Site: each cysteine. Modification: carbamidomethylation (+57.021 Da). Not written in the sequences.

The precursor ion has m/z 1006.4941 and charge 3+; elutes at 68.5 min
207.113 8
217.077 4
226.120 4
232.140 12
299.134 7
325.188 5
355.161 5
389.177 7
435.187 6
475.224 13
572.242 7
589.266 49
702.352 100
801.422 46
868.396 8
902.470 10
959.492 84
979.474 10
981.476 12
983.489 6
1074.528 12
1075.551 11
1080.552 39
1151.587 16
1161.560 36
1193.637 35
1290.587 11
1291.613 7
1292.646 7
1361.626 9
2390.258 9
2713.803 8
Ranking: {"TAIMENAHLVLSAASFAESDGTVINNEGR": "99%"}
Modifications: none; Monoisotopic mass: 3016.4560 Da; Bond coverage: 15 of 28; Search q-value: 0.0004; Stretches of unproven order: T1-H8, S12-F16, N26-E27, G28-R29
Explained peaks:
* 702.352 = y6
* 959.492 = y9
* 589.266 = y5
* 801.422 = y7
* 1080.552 = b10
* 1161.560 = y11
* 1193.637 = b11
* 475.224 = y4
* 981.476 = b9
* 1074.528 = y10
* 232.140 = y2
* 1290.587 = y12
* 1075.551 = y21(2+)
* 902.470 = y8
* 1361.626 = y13
* 868.396 = b8
* 572.242 = y5-NH3
* 435.187 = int SFAE

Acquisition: Proteomics-type runs of Bacillus samples. The sample: organism: Bacillus sp. Protease for the digest: trypsin.